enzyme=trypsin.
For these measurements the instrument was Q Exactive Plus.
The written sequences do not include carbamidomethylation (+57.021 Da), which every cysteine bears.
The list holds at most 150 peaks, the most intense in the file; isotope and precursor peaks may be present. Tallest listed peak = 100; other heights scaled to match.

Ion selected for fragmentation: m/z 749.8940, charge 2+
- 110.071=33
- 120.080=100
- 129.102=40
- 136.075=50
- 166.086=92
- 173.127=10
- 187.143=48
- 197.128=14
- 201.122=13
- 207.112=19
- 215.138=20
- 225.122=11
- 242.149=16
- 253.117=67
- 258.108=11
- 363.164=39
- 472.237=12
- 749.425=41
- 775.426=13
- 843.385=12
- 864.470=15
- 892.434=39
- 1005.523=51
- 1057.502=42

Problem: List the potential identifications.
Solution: LTEQYKELLQSF
ID confidence: 99%

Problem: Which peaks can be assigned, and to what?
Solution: 166.086 is y1 +F | 253.117 is y2 +S | 864.470 is y7 | 215.138 is b2 +LT | 472.237 is b4 +EQ | 892.434 is b7 +YKE | 1005.523 is b8 +L | 363.164 is y3-H2O | 197.128 is b2-H2O | 187.143 is a2 | 242.149 is int. LQ | 258.108 is int. EQ | 120.080 is immonium F | 136.075 is immonium Y